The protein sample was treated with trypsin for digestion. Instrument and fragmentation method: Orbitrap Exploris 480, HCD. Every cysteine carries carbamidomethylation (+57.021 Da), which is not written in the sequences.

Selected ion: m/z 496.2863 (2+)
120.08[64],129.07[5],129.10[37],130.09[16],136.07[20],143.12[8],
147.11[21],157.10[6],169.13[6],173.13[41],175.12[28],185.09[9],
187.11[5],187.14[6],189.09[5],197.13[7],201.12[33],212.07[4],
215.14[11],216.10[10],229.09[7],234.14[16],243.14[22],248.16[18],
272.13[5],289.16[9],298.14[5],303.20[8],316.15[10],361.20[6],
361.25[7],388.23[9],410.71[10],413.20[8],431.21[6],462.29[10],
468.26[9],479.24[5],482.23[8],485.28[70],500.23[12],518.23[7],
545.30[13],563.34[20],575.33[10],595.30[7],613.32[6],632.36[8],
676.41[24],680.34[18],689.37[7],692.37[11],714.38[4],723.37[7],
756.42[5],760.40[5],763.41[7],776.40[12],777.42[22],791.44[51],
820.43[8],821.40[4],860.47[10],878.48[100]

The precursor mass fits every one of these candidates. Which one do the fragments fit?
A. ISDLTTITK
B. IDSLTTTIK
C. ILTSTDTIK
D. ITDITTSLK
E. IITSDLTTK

Select A (ISDLTTITK). Matched fragment ions of the b and y series: 10 for A, 7 for B, 4 for C, 4 for D and 5 for E.

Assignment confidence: secure
Peak assignments:
y1-H2O	129.10
y1-NH3	130.09
y1	147.11
a2	173.13
b2	201.12
y2	248.16
b3-H2O	298.14
b3	316.15
y3	361.25
internal DLTT	431.21
y4	462.29
y5	563.34
b6-H2O	613.32
y6	676.41
y7	791.44
y8-H2O	860.47
y8	878.48